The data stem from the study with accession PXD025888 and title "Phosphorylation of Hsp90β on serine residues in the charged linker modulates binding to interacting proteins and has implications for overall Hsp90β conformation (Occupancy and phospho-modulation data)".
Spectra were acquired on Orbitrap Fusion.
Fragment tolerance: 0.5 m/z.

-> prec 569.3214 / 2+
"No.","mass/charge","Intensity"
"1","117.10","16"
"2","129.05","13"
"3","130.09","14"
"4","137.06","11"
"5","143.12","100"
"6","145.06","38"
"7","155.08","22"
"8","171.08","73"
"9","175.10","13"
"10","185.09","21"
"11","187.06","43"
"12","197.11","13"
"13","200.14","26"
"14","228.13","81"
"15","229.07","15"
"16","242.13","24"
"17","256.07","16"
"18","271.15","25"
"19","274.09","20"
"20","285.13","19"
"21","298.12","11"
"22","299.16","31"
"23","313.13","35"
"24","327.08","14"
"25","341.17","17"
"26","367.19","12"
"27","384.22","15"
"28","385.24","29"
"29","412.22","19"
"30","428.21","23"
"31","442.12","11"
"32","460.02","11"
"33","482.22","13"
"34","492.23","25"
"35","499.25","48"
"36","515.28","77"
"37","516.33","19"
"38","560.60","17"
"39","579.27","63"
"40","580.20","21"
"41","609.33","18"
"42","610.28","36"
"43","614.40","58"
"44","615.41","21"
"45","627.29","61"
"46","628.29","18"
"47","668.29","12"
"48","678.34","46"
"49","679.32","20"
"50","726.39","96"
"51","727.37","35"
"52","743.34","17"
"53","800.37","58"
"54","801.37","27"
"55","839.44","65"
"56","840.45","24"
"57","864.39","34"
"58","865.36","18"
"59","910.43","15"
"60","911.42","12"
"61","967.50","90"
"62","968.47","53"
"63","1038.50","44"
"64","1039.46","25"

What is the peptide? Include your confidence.
VAGALVQNTEK[Label:13C(6)15N(2)] - very strong, 99%

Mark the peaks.
155.08 = y1+ | 385.24 = y3+ | 499.25 = y4+ | 627.29 = y5+ | 726.39 = y6+ | 839.44 = y7+ | 910.43 = y8+ | 967.50 = y9+ | 1038.50 = y10+ | 171.08 = b2+ | 228.13 = b3+ | 299.16 = b4+ | 412.22 = b5+ | 137.06 = y1-H2O+ | 367.19 = y3-H2O+ | 482.22 = y4-NH3+ | 609.33 = y5-H2O+ | 143.12 = a2+ | 200.14 = a3+ | 271.15 = a4+ | 384.22 = a5+ | 628.29 = y5+ iso1 | 727.37 = y6+ iso1 | 840.45 = y7+ iso1 | 968.47 = y9+ iso1 | 1039.46 = y10+ iso1

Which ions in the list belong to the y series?
y1, y3, y4, y5, y6, y7, y8, y9 and y10.

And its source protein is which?
Serine/threonine-protein phosphatase 6 regulatory subunit 1 (PPP6R1, Q9UPN7), residues 470 to 480.

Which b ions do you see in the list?
b2, b3, b4 and b5.